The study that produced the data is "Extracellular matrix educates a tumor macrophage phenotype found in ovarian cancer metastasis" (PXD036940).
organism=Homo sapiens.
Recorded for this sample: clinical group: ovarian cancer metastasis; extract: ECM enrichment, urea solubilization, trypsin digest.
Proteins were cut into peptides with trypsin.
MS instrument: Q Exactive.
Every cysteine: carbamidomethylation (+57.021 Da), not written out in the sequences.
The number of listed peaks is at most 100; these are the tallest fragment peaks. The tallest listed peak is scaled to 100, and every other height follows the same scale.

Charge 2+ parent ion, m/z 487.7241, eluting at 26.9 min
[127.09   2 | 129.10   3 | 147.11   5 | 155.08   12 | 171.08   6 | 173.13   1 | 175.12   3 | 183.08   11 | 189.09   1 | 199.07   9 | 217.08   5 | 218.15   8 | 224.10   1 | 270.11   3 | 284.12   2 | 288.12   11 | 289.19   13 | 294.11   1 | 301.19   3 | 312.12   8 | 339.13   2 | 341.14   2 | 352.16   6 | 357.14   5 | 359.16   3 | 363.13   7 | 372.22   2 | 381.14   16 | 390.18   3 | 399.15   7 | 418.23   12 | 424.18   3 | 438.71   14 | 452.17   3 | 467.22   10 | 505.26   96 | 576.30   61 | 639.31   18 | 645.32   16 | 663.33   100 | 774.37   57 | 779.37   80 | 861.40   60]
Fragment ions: 129.10 y1-H2O+ | 147.11 y1+ | 155.08 a2+ | 183.08 b2+ | 189.09 int(ES-CO) | 199.07 int(ES-H2O) | 217.08 int(ES) | 218.15 y2+ | 270.11 int(AES-H2O) | 284.12 a3+ | 288.12 int(AES) | 289.19 y3+ | 294.11 b3-H2O+ | 312.12 b3+ | 359.16 int(AESA) | 381.14 b4-H2O+ | 399.15 b4+ | 418.23 y4+ | 452.17 b5-H2O+ | 505.26 y5+ | 576.30 y6+ | 645.32 y7-H2O+ | 663.33 y7+ | 774.37 y8-H2O+
Candidate sequences: {"[Gln->pyro-Glu]-QAESASEAAK": "very strong"}
Modified residues: cyclisation to pyroglutamate on the N-terminus
Elemental formula: C39H63N11O18
Precursor mass error: -1.6 ppm
Share of listed intensity explained: 67%
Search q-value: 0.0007
Source protein: B-cell receptor-associated protein 31 (BCAP31, P51572)
Residues: 139-148
Species: Homo sapiens
Observed mass: 973.434 Da